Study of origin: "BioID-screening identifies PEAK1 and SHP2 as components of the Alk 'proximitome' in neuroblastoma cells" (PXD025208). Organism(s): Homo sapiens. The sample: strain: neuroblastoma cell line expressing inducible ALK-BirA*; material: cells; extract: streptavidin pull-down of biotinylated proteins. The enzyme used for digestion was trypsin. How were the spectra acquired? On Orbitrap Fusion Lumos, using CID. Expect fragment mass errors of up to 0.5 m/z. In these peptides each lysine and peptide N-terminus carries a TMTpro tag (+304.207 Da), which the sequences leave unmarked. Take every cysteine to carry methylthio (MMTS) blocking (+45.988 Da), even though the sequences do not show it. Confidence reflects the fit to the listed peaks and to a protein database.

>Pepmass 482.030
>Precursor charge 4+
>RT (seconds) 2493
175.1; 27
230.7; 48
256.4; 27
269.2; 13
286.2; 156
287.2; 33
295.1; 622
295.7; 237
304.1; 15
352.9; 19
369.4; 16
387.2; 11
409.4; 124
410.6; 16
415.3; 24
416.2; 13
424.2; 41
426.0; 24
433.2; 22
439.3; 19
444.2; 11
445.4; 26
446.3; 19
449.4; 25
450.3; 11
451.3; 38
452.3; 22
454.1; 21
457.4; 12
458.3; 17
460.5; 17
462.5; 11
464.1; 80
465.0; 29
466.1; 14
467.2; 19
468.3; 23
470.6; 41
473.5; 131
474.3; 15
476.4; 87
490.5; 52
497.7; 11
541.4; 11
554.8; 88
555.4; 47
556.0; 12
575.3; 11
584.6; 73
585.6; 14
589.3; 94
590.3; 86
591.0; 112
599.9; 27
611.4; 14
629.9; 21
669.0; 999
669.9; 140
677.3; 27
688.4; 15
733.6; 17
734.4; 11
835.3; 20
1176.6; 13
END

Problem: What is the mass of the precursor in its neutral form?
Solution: The neutral mass is 1924.091 Da, from (m/z − 1.00728) × 4.

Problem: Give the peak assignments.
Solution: {"y1+ +R": 175.1, "y3++ +RE": 230.7, "y4+ +E": 589.3, "y4++": 295.1, "y6++ +LD": 409.4, "y7++ +E": 473.5, "b2++ +KI": 426.0, "b3++ +E": 490.5, "b4++ +E": 554.8, "b6++ +LD": 669.0, "y2-H2O+": 286.2}

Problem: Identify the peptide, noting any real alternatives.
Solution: {"KIEELDERER": "99%"}

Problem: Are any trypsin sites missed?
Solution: 2; cleavage was missed after K1 and R8.

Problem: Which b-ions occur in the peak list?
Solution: b2, b3, b4 and b6.